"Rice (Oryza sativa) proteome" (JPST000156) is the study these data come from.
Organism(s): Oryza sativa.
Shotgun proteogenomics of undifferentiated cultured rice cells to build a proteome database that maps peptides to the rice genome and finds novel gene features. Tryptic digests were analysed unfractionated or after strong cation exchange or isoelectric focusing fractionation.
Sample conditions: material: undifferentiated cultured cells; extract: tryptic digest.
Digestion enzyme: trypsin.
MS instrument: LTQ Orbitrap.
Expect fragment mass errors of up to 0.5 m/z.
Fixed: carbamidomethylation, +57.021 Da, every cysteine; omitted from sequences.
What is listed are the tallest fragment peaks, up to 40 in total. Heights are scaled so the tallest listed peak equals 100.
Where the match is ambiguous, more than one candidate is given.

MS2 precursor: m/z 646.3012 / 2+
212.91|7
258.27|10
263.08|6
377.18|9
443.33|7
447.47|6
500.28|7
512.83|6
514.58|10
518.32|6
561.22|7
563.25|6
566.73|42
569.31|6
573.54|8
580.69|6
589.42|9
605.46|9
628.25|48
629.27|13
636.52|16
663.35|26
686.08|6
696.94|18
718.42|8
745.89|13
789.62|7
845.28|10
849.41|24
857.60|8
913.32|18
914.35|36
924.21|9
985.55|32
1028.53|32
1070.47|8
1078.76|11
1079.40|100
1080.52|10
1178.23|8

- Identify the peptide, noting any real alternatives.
  IVDDWTDWNK (0.99)

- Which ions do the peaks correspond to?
  663.35 → y5
849.41 → y6
1079.40 → y8
1178.23 → y9
212.91 → b2
443.33 → b4
845.28 → b7
580.69 → y9-H2O 2+
1080.52 → y8 iso1

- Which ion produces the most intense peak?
  That peak, m/z 1079.40, is y8: the last 8 residues (DDWTDWNK), charge 1+.

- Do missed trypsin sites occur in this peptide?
  Missed cleavages: none.

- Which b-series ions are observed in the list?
  b2, b4 and b7.